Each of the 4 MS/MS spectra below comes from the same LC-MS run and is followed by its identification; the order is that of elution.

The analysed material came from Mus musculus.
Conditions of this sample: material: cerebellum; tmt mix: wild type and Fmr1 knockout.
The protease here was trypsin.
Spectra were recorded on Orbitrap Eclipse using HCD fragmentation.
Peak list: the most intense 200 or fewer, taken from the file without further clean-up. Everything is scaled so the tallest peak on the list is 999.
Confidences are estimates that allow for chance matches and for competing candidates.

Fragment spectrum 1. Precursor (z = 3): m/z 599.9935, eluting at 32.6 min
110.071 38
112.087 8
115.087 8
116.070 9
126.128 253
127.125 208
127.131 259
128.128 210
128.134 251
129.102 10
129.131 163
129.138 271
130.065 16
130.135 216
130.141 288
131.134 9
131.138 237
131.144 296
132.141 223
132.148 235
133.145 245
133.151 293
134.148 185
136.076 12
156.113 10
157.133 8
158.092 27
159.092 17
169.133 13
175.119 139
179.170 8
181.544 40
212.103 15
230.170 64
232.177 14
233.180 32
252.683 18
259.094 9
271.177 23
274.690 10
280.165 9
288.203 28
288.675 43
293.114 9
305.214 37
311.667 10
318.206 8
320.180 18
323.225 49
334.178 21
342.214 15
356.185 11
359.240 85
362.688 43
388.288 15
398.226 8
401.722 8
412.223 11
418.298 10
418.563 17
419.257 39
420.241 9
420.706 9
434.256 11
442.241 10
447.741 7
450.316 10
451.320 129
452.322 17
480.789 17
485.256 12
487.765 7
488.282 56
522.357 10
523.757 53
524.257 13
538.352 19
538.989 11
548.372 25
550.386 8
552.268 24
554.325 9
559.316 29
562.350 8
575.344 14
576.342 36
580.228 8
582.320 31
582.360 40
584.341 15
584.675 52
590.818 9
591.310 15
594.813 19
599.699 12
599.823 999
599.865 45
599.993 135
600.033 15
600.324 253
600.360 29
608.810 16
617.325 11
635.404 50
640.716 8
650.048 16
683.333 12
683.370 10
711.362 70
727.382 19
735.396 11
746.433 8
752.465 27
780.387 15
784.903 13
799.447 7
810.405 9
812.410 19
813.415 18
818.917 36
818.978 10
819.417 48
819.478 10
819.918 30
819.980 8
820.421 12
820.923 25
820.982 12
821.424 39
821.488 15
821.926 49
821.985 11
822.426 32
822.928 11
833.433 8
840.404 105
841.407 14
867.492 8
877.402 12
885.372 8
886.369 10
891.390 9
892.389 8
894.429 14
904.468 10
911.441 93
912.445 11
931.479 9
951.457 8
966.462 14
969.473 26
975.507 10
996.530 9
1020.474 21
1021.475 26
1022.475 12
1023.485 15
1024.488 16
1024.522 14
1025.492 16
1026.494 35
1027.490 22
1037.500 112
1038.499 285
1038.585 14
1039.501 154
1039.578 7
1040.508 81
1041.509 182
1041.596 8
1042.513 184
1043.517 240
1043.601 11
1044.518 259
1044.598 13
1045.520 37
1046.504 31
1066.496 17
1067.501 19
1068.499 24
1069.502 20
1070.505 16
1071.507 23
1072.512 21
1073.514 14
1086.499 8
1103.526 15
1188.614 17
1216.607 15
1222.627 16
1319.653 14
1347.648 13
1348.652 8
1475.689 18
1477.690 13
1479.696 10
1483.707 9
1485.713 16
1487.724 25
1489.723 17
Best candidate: [TMTpro]-RDPEEDGLMK[TMTpro], 90%
Protein's organism: Mus musculus
Peak labels:
- 451.320: y1 +K[TMTpro]
- 582.360: y2 +M
- 752.465: y4 +GL
- 867.492: y5 +D
- 996.530: y6 +E
- 1222.627: y8 +PE
- 576.342: b2 +[TMTpro]-RD
- 288.675: b2^2
- 401.722: b4^2 +PE
- 931.479: b5 +E
- 1046.504: b6 +D
- 523.757: b6^2
- 1103.526: b7 +G
- 552.268: b7^2
- 1216.607: b8 +L
- 608.810: b8^2
- 1347.648: b9 +M
- 1319.653: y9-18
- 559.316: b2-17
- 1086.499: b7-17
- 1188.614: a8
- 599.993: p^3
- 112.087: imm R-17
- 305.214: whole tag
- 126.128: tag reporter
- 127.125: tag reporter
- 127.131: tag reporter
- 128.128: tag reporter
- 128.134: tag reporter
- 129.131: tag reporter
- 129.138: tag reporter
- 130.135: tag reporter
- 130.141: tag reporter
- 131.134: tag reporter
- 131.138: tag reporter
- 131.144: tag reporter
- 132.141: tag reporter
- 132.148: tag reporter
- 133.145: tag reporter
- 133.151: tag reporter
- 134.148: tag reporter
- 452.322: y1 isotope
- 524.257: b6^2 isotope
- 600.324: p^3 isotope
- 1348.652: b9 isotope

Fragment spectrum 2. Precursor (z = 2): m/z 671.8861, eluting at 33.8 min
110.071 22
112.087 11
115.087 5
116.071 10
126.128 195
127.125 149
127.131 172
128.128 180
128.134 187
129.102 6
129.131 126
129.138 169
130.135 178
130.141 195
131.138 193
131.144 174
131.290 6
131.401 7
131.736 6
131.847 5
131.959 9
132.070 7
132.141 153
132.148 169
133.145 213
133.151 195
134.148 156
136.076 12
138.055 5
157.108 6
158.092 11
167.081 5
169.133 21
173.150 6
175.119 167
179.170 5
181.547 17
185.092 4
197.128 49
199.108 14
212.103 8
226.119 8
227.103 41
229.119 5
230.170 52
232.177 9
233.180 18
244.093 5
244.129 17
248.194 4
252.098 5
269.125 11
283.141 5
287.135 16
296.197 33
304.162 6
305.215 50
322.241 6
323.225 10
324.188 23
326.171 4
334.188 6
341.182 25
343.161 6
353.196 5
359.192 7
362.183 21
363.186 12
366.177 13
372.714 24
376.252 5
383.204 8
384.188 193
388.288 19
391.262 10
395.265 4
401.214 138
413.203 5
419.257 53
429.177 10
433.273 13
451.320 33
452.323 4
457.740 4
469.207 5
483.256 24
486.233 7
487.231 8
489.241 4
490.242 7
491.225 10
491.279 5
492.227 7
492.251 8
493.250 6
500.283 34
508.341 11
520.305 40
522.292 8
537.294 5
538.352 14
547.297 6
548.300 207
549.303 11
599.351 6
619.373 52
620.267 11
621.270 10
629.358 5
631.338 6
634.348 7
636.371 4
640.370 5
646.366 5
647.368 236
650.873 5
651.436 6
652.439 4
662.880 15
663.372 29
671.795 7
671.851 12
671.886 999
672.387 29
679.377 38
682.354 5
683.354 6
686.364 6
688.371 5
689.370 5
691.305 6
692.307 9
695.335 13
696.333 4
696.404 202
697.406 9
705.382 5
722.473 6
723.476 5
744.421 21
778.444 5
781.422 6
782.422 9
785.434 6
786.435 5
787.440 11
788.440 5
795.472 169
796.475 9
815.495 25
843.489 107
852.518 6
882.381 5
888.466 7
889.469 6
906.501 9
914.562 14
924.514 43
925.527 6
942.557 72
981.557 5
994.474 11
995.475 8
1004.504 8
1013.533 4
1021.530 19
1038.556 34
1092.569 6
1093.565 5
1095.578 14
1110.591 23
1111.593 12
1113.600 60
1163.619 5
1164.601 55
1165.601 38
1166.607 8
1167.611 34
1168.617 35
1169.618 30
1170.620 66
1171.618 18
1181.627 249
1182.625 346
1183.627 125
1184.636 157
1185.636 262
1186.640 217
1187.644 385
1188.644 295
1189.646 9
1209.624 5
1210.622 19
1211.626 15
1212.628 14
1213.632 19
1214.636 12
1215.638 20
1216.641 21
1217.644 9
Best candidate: [TMTpro]-NEVPVVPER, 99%
Protein's organism: Mus musculus
Peak labels:
- 175.119: y1 +R
- 304.162: y2 +E
- 401.214: y3 +P
- 500.283: y4 +V
- 599.351: y5 +V
- 696.404: y6 +P
- 795.472: y7 +V
- 924.514: y8 +E
- 419.257: b1 +[TMTpro]-N
- 548.300: b2 +E
- 647.368: b3 +V
- 744.421: b4 +P
- 843.489: b5 +V
- 942.557: b6 +V
- 157.108: y1-18
- 158.092: y1-17
- 287.135: y2-17
- 383.204: y3-18
- 384.188: y3-17
- 483.256: y4-17
- 679.377: y6-17
- 778.444: y7-17
- 906.501: y8-18
- 629.358: b3-18
- 391.262: a1
- 520.305: a2
- 619.373: a3
- 815.495: a5
- 914.562: a6
- 662.880: p-18^2
- 663.372: p-17^2
- 671.886: p^2
- 169.133: internal-VP-28
- 197.128: internal-VP
- 199.108: internal-PE-28
- 227.103: internal-PE
- 229.119: internal-EV
- 296.197: internal-VPV
- 326.171: internal-EVP
- 395.265: internal-VPVV
- 522.292: internal-PVVPE
- 112.087: imm R-17
- 305.215: whole tag
- 126.128: tag reporter
- 127.125: tag reporter
- 127.131: tag reporter
- 128.128: tag reporter
- 128.134: tag reporter
- 129.131: tag reporter
- 129.138: tag reporter
- 130.135: tag reporter
- 130.141: tag reporter
- 131.138: tag reporter
- 131.144: tag reporter
- 132.141: tag reporter
- 132.148: tag reporter
- 133.145: tag reporter
- 133.151: tag reporter
- 134.148: tag reporter
- 549.303: b2 isotope
- 672.387: p^2 isotope
- 697.406: y6 isotope
- 796.475: y7 isotope

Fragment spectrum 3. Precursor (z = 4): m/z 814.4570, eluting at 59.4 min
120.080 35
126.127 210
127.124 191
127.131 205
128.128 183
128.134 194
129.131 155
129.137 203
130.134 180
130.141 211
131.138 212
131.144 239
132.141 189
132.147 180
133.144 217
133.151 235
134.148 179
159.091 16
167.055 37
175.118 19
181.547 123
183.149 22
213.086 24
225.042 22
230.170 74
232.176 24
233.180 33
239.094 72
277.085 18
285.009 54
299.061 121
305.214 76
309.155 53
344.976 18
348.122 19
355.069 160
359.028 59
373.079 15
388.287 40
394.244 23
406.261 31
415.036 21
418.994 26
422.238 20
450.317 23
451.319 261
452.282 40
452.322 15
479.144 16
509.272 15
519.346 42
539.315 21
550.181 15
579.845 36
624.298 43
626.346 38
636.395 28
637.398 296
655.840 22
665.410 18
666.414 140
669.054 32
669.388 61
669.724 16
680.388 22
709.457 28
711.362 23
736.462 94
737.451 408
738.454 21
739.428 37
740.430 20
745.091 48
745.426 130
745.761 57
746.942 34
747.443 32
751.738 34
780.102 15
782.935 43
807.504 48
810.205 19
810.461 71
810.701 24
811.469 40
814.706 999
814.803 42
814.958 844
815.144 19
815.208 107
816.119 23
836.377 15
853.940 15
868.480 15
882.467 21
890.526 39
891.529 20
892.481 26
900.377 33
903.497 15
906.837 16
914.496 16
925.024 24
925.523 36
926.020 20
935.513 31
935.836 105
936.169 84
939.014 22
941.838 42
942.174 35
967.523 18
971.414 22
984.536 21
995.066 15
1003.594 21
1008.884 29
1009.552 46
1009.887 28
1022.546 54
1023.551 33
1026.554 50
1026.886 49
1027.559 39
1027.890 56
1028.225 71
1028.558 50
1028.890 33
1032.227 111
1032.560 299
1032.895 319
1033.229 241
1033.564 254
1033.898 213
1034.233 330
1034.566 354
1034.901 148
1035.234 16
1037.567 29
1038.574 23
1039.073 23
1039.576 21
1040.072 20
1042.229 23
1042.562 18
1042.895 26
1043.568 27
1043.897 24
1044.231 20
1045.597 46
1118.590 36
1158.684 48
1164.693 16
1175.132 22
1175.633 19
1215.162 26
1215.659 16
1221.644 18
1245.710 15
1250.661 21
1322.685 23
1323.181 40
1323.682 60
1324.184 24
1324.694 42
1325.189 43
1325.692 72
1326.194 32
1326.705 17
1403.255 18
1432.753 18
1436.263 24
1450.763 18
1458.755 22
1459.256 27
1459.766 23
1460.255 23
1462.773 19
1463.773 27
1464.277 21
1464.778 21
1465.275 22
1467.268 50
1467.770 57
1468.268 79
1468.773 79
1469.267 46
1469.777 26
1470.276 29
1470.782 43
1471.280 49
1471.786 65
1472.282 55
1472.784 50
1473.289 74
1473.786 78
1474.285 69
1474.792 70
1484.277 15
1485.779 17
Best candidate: [TMTpro]-FSSLAPDLDRLNELGYRLPLNDK[TMTpro], 99%
Protein's organism: Mus musculus
Peak labels:
- 451.319: y1 +K[TMTpro]
- 680.388: y3 +ND
- 890.526: y5 +PL
- 746.942: y10^2
- 868.480: y12^2 +NE
- 925.024: y13^2 +L
- 669.054: y14^3 +R
- 745.091: y16^3 +LD
- 452.282: b1 +[TMTpro]-F
- 539.315: b2 +S
- 626.346: b3 +S
- 739.428: b4 +L
- 810.461: b5 +A
- 1022.546: b7 +PD
- 1250.661: b9 +LD
- 810.205: p-17^4
- 120.080: imm F
- 305.214: whole tag
- 126.127: tag reporter
- 127.124: tag reporter
- 127.131: tag reporter
- 128.128: tag reporter
- 128.134: tag reporter
- 129.131: tag reporter
- 129.137: tag reporter
- 130.134: tag reporter
- 130.141: tag reporter
- 131.138: tag reporter
- 131.144: tag reporter
- 132.141: tag reporter
- 132.147: tag reporter
- 133.144: tag reporter
- 133.151: tag reporter
- 134.148: tag reporter
- 452.322: y1 isotope
- 669.388: y14^3 isotope
- 669.724: y14^3 2nd isotope
- 740.430: b4 isotope
- 747.443: y10^2 isotope
- 811.469: b5 isotope
- 891.529: y5 isotope
- 925.523: y13^2 isotope
- 926.020: y13^2 2nd isotope
- 1023.551: b7 isotope

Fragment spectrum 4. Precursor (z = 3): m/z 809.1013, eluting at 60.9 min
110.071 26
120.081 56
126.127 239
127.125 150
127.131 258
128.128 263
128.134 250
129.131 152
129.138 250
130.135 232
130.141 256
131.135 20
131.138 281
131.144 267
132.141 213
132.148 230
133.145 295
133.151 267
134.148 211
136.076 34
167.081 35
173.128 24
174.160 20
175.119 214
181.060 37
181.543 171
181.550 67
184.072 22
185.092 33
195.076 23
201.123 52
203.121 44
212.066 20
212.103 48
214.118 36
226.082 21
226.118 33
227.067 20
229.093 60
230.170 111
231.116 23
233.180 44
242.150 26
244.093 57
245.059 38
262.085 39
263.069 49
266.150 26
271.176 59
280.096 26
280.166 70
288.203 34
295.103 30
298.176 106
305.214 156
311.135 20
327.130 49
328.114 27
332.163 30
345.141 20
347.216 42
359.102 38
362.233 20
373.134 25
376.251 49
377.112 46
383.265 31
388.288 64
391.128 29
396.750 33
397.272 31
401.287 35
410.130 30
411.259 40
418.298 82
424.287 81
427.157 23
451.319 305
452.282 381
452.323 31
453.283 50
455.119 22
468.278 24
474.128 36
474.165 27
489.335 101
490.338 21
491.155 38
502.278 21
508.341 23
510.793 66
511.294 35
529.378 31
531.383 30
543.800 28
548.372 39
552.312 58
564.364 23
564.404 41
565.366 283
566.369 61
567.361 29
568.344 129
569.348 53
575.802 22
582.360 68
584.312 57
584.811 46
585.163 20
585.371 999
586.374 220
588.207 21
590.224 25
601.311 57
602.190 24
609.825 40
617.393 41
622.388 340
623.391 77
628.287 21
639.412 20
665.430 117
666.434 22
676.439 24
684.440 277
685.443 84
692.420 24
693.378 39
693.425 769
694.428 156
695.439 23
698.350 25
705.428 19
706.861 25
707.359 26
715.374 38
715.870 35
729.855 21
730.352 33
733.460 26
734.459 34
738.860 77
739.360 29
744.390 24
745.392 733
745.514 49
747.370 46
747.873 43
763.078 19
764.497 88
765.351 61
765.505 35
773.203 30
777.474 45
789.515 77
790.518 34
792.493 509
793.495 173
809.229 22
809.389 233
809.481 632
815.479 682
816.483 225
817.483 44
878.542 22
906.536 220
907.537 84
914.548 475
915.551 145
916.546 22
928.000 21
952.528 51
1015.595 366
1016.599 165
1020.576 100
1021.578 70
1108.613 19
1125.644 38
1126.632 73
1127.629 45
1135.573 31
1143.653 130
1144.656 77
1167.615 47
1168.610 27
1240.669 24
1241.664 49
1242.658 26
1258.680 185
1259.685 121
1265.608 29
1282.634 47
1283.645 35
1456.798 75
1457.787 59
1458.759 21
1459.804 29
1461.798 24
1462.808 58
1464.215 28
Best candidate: [TMTpro]-FIGAVNNM[Oxidation]DQTVMVPSLLR, 99%
Protein's organism: Mus musculus
Peak labels:
- 175.119: y1 +R
- 288.203: y2 +L
- 401.287: y3 +L
- 585.371: y5 +PS
- 684.440: y6 +V
- 815.479: y7 +M
- 914.548: y8 +V
- 1015.595: y9 +T
- 1143.653: y10 +Q
- 1258.680: y11 +D
- 452.282: b1 +[TMTpro]-F
- 565.366: b2 +I
- 622.388: b3 +G
- 693.425: b4 +A
- 792.493: b5 +V
- 906.536: b6 +N
- 1020.576: b7 +N
- 1167.615: b8 +M[Oxidation]
- 1282.634: b9 +D
- 271.176: y2-17
- 567.361: y5-18
- 568.344: y5-17
- 1125.644: y10-18
- 1126.632: y10-17
- 1240.669: y11-18
- 1241.664: y11-17
- 1265.608: b9-17
- 424.287: a1
- 665.430: a4
- 764.497: a5
- 878.542: a6
- 167.081: internal-PS-18
- 173.128: internal-TV-28
- 185.092: internal-PS
- 201.123: internal-TV
- 203.121: internal-VM-28
- 214.118: internal-VN
- 229.093: internal-NN
- 231.116: internal-VM
- 242.150: internal-IGA
- 244.093: internal-DQ
- 262.085: internal-NM[Oxidation]
- 263.069: internal-M[Oxidation]D
- 280.166: internal-PSL-18
- 298.176: internal-PSL
- 327.130: internal-DQT-18
- 332.163: internal-TVM
- 345.141: internal-DQT
- 377.112: internal-NM[Oxidation]D
- 391.128: internal-M[Oxidation]DQ
- 411.259: internal-PSLL
- 491.155: internal-NNM[Oxidation]D
- 120.081: imm F
- 305.214: whole tag
- 126.127: tag reporter
- 127.125: tag reporter
- 127.131: tag reporter
- 128.128: tag reporter
- 128.134: tag reporter
- 129.131: tag reporter
- 129.138: tag reporter
- 130.135: tag reporter
- 130.141: tag reporter
- 131.135: tag reporter
- 131.138: tag reporter
- 131.144: tag reporter
- 132.141: tag reporter
- 132.148: tag reporter
- 133.145: tag reporter
- 133.151: tag reporter
- 134.148: tag reporter
- 453.283: b1 isotope
- 566.369: b2 isotope
- 569.348: y5-17 isotope
- 586.374: y5 isotope
- 623.391: b3 isotope
- 666.434: a4 isotope
- 685.443: y6 isotope
- 694.428: b4 isotope
- 765.505: a5 isotope
- 793.495: b5 isotope
- 816.483: y7 isotope
- 817.483: y7 2nd isotope
- 907.537: b6 isotope
- 915.551: y8 isotope
- 1016.599: y9 isotope
- 1021.578: b7 isotope
- 1127.629: y10-17 isotope
- 1144.656: y10 isotope
- 1168.610: b8 isotope
- 1242.658: y11-17 isotope
- 1259.685: y11 isotope
- 1283.645: b9 isotope